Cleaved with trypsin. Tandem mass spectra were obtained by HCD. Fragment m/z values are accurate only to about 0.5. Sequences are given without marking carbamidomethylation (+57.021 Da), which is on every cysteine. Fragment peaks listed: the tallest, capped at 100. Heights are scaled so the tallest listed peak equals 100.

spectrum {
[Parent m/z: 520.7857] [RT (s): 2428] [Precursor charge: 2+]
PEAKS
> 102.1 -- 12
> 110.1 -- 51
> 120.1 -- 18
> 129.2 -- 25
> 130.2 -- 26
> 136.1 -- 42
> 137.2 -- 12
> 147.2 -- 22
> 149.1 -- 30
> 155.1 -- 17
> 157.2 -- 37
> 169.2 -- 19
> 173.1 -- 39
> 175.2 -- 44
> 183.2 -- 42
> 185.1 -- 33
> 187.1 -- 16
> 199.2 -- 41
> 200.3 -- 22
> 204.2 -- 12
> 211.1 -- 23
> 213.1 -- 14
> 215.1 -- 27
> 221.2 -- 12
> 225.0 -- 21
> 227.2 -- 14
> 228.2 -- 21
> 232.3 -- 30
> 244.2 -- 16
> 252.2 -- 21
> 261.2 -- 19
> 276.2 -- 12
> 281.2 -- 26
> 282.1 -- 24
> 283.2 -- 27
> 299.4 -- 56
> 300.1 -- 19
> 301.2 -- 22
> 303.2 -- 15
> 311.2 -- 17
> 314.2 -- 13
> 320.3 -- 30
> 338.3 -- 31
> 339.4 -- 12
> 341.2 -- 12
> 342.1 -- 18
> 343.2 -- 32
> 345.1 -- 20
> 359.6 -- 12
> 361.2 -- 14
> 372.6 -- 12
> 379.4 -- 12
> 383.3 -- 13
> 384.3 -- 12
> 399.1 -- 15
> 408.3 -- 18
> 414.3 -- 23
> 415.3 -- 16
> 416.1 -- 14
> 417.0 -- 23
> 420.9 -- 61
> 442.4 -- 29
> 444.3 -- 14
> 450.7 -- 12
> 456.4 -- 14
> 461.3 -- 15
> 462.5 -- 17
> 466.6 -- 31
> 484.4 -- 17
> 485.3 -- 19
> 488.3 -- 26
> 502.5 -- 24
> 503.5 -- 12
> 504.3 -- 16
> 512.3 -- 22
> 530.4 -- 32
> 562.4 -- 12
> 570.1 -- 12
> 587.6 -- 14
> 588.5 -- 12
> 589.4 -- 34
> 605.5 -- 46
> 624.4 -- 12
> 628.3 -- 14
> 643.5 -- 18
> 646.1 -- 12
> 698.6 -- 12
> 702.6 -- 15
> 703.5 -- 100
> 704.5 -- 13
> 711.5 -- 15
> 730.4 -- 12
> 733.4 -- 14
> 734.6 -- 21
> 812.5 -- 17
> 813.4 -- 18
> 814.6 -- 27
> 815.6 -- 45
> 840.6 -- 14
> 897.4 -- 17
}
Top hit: SIHNFPIGR 99%
Elemental formula: C47H73N15O12
Error: +0.5 ppm
Matched intensity: 26%
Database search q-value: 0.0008
Residues whose order the peaks leave open: S1-I2, P6-I7
Ion assignments:
703.5,y6
420.9,y7++
110.1,Imm-H
175.2,y1
183.2,b2-H2O
173.1,a2
157.2,y1-H2O
589.4,y5
338.3,b3
232.3,y2
320.3,b3-H2O
442.4,y4
120.1,Imm-F
840.6,y7
704.5,y6 isotope